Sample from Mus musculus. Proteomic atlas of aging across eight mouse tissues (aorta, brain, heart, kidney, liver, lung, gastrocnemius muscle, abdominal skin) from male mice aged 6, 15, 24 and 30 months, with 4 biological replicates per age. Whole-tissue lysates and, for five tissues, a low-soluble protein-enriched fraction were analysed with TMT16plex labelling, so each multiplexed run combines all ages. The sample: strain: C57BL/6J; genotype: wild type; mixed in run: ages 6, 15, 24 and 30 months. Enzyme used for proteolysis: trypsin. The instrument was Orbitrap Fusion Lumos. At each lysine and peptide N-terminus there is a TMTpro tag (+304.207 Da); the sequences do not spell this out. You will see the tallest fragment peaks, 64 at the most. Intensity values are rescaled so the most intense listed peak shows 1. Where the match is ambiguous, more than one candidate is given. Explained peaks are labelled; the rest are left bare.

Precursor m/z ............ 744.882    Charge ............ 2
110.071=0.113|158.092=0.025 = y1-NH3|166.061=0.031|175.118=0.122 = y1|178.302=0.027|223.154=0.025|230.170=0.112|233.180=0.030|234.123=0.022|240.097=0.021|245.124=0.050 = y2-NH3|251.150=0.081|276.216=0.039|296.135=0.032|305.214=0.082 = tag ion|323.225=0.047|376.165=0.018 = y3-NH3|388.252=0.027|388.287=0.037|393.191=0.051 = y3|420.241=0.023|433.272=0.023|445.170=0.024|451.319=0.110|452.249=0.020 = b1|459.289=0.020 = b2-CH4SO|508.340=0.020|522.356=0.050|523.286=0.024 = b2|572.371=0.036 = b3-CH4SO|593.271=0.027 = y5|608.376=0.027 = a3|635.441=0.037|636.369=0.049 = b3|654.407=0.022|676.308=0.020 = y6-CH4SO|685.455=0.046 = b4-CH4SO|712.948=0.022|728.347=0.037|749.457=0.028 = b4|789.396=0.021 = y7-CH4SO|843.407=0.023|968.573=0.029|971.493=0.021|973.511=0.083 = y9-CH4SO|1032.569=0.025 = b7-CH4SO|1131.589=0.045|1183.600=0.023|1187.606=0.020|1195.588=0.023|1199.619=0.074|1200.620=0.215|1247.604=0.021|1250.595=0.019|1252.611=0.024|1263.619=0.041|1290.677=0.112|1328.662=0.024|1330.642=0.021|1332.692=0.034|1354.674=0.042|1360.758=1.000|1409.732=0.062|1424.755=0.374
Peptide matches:
#1 M(+15.99)ALLM(+15.99)AEMSR (high, 90%)
Share of listed intensity explained: 19% | Backbone bonds with an ion: 7 of 9 | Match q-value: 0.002 | Source protein: Vinculin (Vcl, Q64727) | Residues: 926-935 | Observed mass: 1487.749 Da | Residues the ladder does not order: A6-E7, M8-S9